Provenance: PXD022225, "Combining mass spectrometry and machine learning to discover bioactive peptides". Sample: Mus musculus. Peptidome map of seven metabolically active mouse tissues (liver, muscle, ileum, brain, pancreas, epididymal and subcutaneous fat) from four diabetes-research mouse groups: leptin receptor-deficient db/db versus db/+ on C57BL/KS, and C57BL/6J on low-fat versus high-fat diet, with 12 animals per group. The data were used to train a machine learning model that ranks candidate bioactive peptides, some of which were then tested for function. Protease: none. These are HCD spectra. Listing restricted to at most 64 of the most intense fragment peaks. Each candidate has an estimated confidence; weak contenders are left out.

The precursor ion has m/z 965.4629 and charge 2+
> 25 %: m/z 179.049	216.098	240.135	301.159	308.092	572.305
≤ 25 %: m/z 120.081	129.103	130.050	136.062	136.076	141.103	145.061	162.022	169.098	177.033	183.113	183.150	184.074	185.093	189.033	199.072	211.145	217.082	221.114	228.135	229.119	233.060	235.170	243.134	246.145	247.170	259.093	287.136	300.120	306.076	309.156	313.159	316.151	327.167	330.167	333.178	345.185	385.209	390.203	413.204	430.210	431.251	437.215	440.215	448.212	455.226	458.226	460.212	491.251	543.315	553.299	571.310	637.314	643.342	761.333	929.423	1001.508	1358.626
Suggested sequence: SEIAGIENDPGFGAPAASQV
Probability correct: 0.90
Cleavages seen: 9 of 19
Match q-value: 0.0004
Taxon: Mus musculus
Measured neutral mass: 1928.911 Da
Order not shown by the fragments: S1-E2, A4-G5, E7-D9, P10-G13, P15-A17, Q19-V20
Peak labels:
- 120.081: immonium F
- 199.072: b2-H2O
- 217.082: b2
- 228.135: y2-H2O
- 229.119: y2-NH3
- 240.135: internal-APA
- 246.145: y2
- 287.136: internal-ASQ
- 316.151: y3-NH3
- 327.167: internal-PAAS
- 330.167: b3
- 333.178: y3
- 430.210: internal-PGFGA
- 440.215: b5-H2O
- 455.226: internal-PAASQ
- 458.226: b5
- 543.315: a6
- 553.299: b6-H2O
- 571.310: b6
- 572.305: y6
- 643.342: y7
- 929.423: b9
- 1001.508: y11
- 1358.626: b14